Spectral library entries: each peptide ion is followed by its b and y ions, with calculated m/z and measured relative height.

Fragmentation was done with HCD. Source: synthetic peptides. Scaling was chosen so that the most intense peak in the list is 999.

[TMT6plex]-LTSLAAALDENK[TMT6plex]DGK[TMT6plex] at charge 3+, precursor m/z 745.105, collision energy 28
343.254 490 b1
376.276 90 y1
433.297 999 y2
444.302 220 b2
453.295 100 y4²⁺
510.316 300 y5²⁺
531.334 280 b3
548.324 180 y3
574.837 949 y6²⁺
632.351 160 y7²⁺
644.418 300 b4
688.893 110 y8²⁺
715.455 410 b5
724.411 210 y9²⁺
759.930 230 y10²⁺
786.492 320 b6
795.449 270 y11²⁺
843.496 120 b12²⁺
851.991 130 y12²⁺
857.529 270 b7
895.507 230 y13²⁺
901.009 629 b13²⁺
905.582 40 y4
946.030 460 y14²⁺
970.613 110 b8
1019.625 70 y5
1085.640 370 b9
1148.668 80 y6
1214.683 80 b10
1263.694 120 y7
1328.726 30 b11
1376.779 70 y8
1447.816 70 y9
1518.853 50 y10
1589.890 40 y11
1702.974 20 y12

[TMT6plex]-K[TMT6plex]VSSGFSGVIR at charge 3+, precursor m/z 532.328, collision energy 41
175.119 639 y1
288.203 50 y2
294.218 210 b1²⁺
343.752 60 b2²⁺
387.271 120 y3
430.784 70 b4²⁺
444.293 70 y4
459.295 290 b5²⁺
531.325 100 y5
532.829 260 b6²⁺
576.345 380 b7²⁺
587.428 60 b1
604.856 999 b8²⁺
654.390 170 b9²⁺
678.393 40 y6
686.497 10 b2
710.932 80 b10²⁺
735.415 100 y7
822.447 100 y8
909.479 200 y9
917.582 20 b5
1008.547 170 y10
1064.651 10 b6
1208.704 90 b8

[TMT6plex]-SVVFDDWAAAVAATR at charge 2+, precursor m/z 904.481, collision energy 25
175.119 240 y1
276.167 70 y2
317.202 360 b1
347.204 70 y3
416.271 689 b2
418.241 200 y4
515.339 659 b3
517.309 110 y5
588.346 210 y6
659.383 120 y7
662.407 260 b4
730.421 140 y8
777.434 699 b5
892.461 999 b6
916.500 919 y9
1031.527 519 y10
1078.541 70 b7
1146.554 140 y11
1149.578 90 b8
1220.615 70 b9
1291.652 60 b10
1293.622 200 y12
1390.720 40 b11
1392.691 150 y13
1491.759 40 y14

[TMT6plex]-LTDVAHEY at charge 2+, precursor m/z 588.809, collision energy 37
182.081 30 y1
343.254 40 b1
433.750 100 b6²⁺
444.302 20 b2
448.183 70 y3
498.272 70 b7²⁺
519.220 10 y4
559.329 500 b3
658.397 460 b4
729.434 999 b5
866.493 20 b6

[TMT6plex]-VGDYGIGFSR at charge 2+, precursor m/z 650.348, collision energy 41
175.119 829 y1
262.151 110 y2
329.239 330 b1
386.260 120 b2
409.219 50 y3
466.241 150 y4
501.287 809 b3
579.325 70 y5
636.346 180 y6
664.350 180 b4
721.372 829 b5
799.410 999 y7
834.456 140 b6
891.477 300 b7
914.437 20 y8
971.458 210 y9
1038.546 30 b8

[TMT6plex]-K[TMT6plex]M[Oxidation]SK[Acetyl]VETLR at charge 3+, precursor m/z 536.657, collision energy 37
175.119 999 y1
288.203 80 y2
294.218 270 b1²⁺
367.735 30 b2²⁺
389.251 370 y3
496.304 290 b4²⁺
518.293 170 y4
545.838 150 b5²⁺
610.360 370 b6²⁺
617.362 170 y5
660.883 220 b7²⁺
717.426 60 b8²⁺
787.467 270 y6
874.499 120 y7

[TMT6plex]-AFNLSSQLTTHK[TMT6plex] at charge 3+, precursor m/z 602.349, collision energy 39
257.171 450 y2²⁺
301.207 130 b1
307.695 130 y3²⁺
358.219 90 y4²⁺
376.276 999 y1
414.761 30 y5²⁺
448.276 160 b2
513.335 549 y2
522.306 20 y7²⁺
562.319 639 b3
614.382 350 y3
675.403 390 b4
715.430 390 y4
762.435 270 b5
828.514 90 y5
849.467 160 b6
956.573 10 y6
977.525 180 b7
1043.605 20 y7
1090.609 40 b8

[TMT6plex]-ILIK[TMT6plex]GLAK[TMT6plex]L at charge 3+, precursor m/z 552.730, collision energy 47
343.254 999 b1
456.338 949 b2
463.844 120 b4²⁺
489.360 240 y2
492.355 160 b5²⁺
544.384 170 y6²⁺
548.897 150 b6²⁺
560.397 320 y3
569.422 320 b3
584.415 130 b7²⁺
600.926 140 y7²⁺
657.468 190 y8²⁺
673.481 110 y4
730.502 420 y5
926.680 30 b4
983.702 40 b5
1087.760 60 y6

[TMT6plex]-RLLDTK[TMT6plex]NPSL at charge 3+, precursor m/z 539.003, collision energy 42
132.102 60 y1
193.639 180 b1²⁺
219.134 190 y2
250.181 40 b2²⁺
306.723 60 b3²⁺
316.187 370 y3
364.237 999 b4²⁺
386.271 140 b1
414.761 50 b5²⁺
430.230 20 y4
499.355 20 b2
593.390 170 b6²⁺
650.411 500 b7²⁺
727.466 300 b4
742.453 30 b9²⁺
787.488 30 y5
828.514 80 b5
888.535 80 y6

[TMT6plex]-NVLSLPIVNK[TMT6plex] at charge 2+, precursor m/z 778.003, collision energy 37
344.213 659 b1
376.276 280 y1
400.266 10 y5²⁺
443.282 659 b2
490.319 410 y2
556.366 509 b3
589.387 350 y3
643.398 889 b4
702.471 60 y4
756.482 440 b5
799.524 999 y5
853.534 40 b6
912.608 120 y6
966.619 90 b7
999.640 170 y7
1065.687 50 b8
1112.724 110 y8
1179.730 10 b9
1211.792 40 y9

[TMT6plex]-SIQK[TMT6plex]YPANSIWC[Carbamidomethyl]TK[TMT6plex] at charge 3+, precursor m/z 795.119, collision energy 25
317.202 50 b1
376.276 150 y1
412.220 70 y4²⁺
430.286 70 b2
458.305 150 b4²⁺
477.323 230 y2
539.837 689 b5²⁺
558.345 40 b3
623.882 270 b7²⁺
637.354 370 y3
653.345 110 y9²⁺
680.903 240 b8²⁺
724.419 400 b9²⁺
780.961 999 b10²⁺
823.433 699 y4
874.001 370 b11²⁺
913.505 50 y11²⁺
936.517 140 y5
954.016 190 b12²⁺
977.535 110 y12²⁺
1004.540 60 b13²⁺
1023.549 200 y6
1034.077 100 y13²⁺
1137.592 100 y7
1208.630 50 y8
1305.682 280 y9
1468.746 70 y10

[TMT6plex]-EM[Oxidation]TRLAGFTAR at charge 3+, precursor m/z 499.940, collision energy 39
175.119 962 y1
246.156 130 y2
247.640 19 y4²⁺
347.204 148 y3
359.213 278 b1
382.202 92 b4²⁺
446.262 999 y8²⁺
474.263 74 b6²⁺
496.785 333 y9²⁺
502.773 148 b7²⁺
506.248 148 b2
551.294 759 y5
576.308 130 b8²⁺
622.331 759 y6
626.831 111 b9²⁺
662.350 55 b10²⁺
735.415 407 y7